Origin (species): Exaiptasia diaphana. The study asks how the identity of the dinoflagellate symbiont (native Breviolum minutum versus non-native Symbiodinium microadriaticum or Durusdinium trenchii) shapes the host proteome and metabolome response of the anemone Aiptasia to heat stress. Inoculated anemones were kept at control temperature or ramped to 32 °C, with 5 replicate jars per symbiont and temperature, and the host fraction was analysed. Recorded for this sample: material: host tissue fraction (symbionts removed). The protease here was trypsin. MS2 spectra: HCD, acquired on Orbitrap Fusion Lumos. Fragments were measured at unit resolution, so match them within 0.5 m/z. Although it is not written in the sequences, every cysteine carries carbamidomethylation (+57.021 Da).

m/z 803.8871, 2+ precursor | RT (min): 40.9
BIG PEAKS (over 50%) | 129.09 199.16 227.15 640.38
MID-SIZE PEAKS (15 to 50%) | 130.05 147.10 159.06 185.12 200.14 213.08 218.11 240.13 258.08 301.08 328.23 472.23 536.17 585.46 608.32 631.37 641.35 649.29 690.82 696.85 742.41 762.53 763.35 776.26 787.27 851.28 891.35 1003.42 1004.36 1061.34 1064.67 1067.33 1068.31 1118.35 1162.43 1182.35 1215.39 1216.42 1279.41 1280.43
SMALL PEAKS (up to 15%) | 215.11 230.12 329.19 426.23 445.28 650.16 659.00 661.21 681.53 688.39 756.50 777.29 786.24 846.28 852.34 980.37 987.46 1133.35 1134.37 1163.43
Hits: {"LITPDSESDINM[Oxidation]QK": 0.99}
Modifications: oxidation on M12
Calculated monoisotopic mass: 1605.7556 Da
Protein: Caprin-1 dimerization domain-containing protein (A0A913WSZ2)
Residues: 162-175
Organism: Exaiptasia diaphana
Residues the ladder does not order: S8-D9, N11-Q13
Fragment assignments:
y(1)-H2O: 129.09
a(2): 199.16
y(11)++: 640.38
b(2): 227.15
y(12)++: 690.82
y(11): 1279.41
y(5)-H2O or y(11)-H2O++: 631.37
y(9): 1067.33
y(7): 851.28
y(2)-NH3: 258.08
y(4): 536.17
b(3): 328.23
y(11) isotope: 1280.43
y(1): 147.10
y(10): 1182.35
y(5): 649.29
y(9) isotope: 1068.31
y(8): 980.37
y(7)++: 426.23
y(7) isotope: 852.34